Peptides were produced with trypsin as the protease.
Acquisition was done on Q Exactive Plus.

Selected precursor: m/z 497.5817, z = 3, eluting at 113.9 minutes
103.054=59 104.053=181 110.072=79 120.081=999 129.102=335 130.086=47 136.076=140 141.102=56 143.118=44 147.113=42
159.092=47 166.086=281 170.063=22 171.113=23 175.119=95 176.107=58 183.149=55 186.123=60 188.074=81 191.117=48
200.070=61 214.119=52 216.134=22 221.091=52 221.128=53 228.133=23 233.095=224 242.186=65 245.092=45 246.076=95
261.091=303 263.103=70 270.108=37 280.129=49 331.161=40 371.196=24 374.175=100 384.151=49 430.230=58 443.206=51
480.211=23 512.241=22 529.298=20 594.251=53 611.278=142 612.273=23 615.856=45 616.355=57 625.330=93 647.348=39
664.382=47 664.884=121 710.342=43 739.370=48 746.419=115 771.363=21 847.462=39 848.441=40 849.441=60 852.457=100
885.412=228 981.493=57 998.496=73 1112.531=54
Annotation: 104.05 imm(M), 120.08 imm(F), 166.09 y1, 186.12 int NV-CO, 214.12 int NV, 228.13 int NL, 233.10 a2, 242.19 int LK, 261.09 b2, 263.10 y2-NH3, 270.11 int PGD, 280.13 y2, 374.18 b3, 384.15 int PGDN, 443.21 b8²⁺, 611.28 int PGDNLN, 771.36 b7, 885.41 b8, 998.50 b9, 1112.53 b10
Peptide: MELKPGDNLNVNF 99%
PTMs: none
Elemental formula: C65H103N17O21S
Theoretical neutral mass: 1489.7235 Da
Bond coverage: 8 of 12
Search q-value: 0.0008
Measured neutral mass: 1489.723 Da
Termini: one end was not made by the enzyme